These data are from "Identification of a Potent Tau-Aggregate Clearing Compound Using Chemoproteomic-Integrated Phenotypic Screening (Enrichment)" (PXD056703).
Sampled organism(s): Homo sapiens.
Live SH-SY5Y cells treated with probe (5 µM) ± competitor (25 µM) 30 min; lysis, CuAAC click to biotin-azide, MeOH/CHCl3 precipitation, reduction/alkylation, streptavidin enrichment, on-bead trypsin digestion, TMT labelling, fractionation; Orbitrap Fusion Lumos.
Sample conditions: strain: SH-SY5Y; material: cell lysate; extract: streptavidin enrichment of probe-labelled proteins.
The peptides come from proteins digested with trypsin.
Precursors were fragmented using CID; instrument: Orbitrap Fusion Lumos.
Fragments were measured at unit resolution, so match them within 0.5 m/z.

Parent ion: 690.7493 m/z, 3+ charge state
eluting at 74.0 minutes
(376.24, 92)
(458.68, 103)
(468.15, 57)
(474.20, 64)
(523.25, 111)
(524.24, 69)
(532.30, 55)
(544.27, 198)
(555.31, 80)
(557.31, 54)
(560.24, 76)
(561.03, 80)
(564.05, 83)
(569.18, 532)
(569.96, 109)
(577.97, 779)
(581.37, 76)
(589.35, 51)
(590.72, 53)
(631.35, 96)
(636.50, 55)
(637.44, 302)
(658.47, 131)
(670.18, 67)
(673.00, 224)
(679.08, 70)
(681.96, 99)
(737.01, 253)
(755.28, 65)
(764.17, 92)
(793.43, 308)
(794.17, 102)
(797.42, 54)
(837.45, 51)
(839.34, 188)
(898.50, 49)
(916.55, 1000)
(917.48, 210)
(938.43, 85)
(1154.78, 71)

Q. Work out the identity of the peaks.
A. 376.24 y1+ +K(tmt), 544.27 y3+ +PA, 631.35 y4+ +S, 916.55 y7+ +PTS, 458.68 y7++, 637.44 y8++ +K(tmt), 673.00 y9++ +A, 737.01 y10++ +Q, 793.43 y11++ +L, 797.42 b8+, 1154.78 b9+ +K(tmt), 577.97 b9++, 764.17 b13++, 468.15 b5-NH3+, 581.37 b6-NH3+, 569.18 b9-H2O++ or b9-NH3++, 839.34 b15-H2O++ or b15-NH3++, 917.48 y7+ isotope

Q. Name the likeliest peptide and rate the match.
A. SLGNILQAK(tmt)PTSSPAK(tmt) (0.99)

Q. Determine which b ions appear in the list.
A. b8, b9 and b13.

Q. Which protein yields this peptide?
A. Treacle protein (TCOF1, Q13428), residues 571 to 586.

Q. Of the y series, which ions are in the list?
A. y1, y3, y4, y7, y8, y9, y10 and y11.

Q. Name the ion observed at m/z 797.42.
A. m/z 797.42 is due to b8+, that is, the first 8 residues (SLGNILQA), charge 1+.